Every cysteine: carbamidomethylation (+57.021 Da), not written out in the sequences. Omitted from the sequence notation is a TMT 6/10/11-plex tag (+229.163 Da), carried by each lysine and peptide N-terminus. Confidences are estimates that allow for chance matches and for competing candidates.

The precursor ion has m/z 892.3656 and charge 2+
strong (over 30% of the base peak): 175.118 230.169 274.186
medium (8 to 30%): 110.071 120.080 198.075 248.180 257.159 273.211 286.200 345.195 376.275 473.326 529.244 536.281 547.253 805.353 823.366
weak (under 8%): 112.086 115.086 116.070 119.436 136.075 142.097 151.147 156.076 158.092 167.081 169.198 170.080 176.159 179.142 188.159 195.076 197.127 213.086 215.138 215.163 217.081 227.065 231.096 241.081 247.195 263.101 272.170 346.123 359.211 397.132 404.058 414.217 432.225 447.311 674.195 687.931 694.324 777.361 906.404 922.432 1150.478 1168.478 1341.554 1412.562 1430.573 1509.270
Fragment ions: 274.19: y_2, 175.12: y_1, 230.17: cleaved tag, 345.20: b_1, 120.08: F immonium, 529.24: b_3-H2O, 547.25: b_3, 536.28: y_4, 823.37: b_5, 805.35: b_5-H2O, 257.16: y_2-NH3, 414.22: b_2-H2O, 1150.48: b_8-H3PO4, 112.09: R-NH3 immonium, 1412.56: b_10-H3PO4, 158.09: y_1-NH3, 694.32: b_4, 906.40: b_6-H3PO4, 432.23: b_2, 1341.55: y_11-H3PO4, 263.10: internal DF
Shortlist:
1. DSDFET[+79.9663]EDFDVR: 99%
Formula: C70[13C]4H108N16[15N]O32P
Explained intensity: 58%
Bond coverage: 8 of 11
Precursor neutral mass: 1782.717 Da
Cleavage: one end was not made by the enzyme
Order not fixed by the main ion series: T6-D8, F9-D10

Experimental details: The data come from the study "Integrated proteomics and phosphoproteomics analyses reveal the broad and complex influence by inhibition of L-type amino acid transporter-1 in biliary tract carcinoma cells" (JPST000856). organism=Homo sapiens. Sample details: strain: KKU-100; material: biliary tract cancer cells; extract: IMAC phosphopeptide enrichment. The sample was digested using trypsin. The spectra were recorded on Q Exactive.